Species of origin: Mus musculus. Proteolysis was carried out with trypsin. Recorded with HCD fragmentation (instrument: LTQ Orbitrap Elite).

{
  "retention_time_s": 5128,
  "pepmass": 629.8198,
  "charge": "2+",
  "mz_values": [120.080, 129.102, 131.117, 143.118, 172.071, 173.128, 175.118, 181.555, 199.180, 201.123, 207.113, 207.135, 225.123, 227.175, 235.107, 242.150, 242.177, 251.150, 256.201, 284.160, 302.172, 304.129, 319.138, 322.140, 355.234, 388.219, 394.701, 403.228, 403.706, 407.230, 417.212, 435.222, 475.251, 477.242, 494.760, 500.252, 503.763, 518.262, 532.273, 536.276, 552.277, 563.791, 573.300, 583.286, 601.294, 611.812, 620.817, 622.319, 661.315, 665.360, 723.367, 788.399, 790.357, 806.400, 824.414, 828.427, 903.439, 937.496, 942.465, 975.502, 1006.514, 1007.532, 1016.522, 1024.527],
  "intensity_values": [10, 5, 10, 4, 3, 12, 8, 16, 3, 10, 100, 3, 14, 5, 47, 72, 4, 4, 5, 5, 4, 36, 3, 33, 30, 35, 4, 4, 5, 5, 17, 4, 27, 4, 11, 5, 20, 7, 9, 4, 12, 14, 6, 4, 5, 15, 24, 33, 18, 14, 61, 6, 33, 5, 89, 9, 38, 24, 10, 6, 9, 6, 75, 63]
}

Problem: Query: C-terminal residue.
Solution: Residue: lysine (K).

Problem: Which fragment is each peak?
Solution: 388.219 = y4 | 475.251 = y5 +S | 622.319 = y6 +F | 723.367 = y7 +T | 824.414 = y8 +T | 937.496 = y9 +L | 1024.527 = y10 +S | 235.107 = b2 +SF | 322.140 = b3 +S | 435.222 = b4 +L | 536.276 = b5 +T | 129.102 = y1-H2O | 806.400 = y8-H2O | 403.706 = y8-H2O++ | 1006.514 = y10-H2O | 503.763 = y10-H2O++ | 304.129 = b3-H2O | 417.212 = b4-H2O | 518.262 = b5-H2O | 207.113 = a2 | 407.230 = a4 | 620.817 = p-H2O++ | 173.128 = internal SL-CO | 201.123 = internal SL | 284.160 = internal SLT-H2O | 302.172 = internal SLT | 120.080 = imm. F

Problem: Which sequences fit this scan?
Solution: {"SFSLTTFSPSGK": "99%"}

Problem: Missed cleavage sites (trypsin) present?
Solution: Missed sites: 0.

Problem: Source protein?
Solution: Proteasome subunit alpha type-2 (Psma2, P49722), residues 7 to 18.

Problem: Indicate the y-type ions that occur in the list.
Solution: y4, y5, y6, y7, y8, y9 and y10.